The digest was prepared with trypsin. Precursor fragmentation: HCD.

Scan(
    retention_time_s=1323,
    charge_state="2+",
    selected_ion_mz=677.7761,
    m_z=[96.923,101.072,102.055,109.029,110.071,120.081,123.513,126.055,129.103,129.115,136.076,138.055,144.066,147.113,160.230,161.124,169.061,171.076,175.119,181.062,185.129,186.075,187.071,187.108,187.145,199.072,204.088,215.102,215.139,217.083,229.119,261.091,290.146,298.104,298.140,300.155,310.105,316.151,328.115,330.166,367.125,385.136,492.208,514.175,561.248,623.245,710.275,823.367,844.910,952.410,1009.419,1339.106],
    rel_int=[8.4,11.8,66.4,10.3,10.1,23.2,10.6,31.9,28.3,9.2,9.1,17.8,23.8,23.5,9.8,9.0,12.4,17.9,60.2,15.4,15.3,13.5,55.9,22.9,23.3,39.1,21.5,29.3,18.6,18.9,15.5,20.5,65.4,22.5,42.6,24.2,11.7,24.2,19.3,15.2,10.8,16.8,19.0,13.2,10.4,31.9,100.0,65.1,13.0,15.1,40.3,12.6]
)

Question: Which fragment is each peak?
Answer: 175.119 -> y1 | 290.146 -> y2 | 492.208 -> y4 | 623.245 -> y5 | 710.275 -> y6 | 823.367 -> y7 | 952.410 -> y8 | 1009.419 -> y9 | 217.083 -> b2 | 199.072 -> b2-H2O | 328.115 -> b3-H2O | 385.136 -> b4-H2O | 514.175 -> b5-H2O | 102.055 -> a1 | 169.061 -> int(EG-H2O) | 187.071 -> int(EG) | 300.155 -> int(GEL) | 330.166 -> int(ELS) | 129.115 -> immonium R

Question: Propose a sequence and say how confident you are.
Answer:
  ESEGELSMSDDR [0.99]